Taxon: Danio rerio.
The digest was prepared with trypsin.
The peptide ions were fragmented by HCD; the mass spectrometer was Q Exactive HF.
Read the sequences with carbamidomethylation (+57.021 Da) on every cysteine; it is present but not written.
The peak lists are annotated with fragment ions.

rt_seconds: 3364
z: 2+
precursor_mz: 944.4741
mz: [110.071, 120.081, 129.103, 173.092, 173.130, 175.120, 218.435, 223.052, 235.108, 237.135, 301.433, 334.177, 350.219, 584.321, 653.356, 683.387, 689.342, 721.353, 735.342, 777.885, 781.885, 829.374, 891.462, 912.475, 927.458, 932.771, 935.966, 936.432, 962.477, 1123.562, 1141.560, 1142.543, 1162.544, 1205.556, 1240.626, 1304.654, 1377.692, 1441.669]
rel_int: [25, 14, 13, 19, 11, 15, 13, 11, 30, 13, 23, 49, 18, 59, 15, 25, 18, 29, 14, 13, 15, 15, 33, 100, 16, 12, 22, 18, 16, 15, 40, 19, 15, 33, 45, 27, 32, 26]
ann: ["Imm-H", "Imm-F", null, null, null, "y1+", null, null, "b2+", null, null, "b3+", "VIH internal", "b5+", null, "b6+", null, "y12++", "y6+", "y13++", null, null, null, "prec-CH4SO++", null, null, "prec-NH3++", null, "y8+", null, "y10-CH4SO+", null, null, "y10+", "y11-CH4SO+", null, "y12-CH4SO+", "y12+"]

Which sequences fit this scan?
- SFVIHVQDNLGQEVM[Oxidation]R 99%

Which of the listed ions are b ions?
b2, b3, b5 and b6.

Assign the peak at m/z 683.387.
m/z 683.387 is identified as b6+, representing the first 6 residues (SFVIHV), charge 1+.

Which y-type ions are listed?
y1, y6, y8, y10, y12 and y13.

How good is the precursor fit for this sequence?
The calculated m/z equals 944.4727; accordingly, the error equals +1.5 ppm.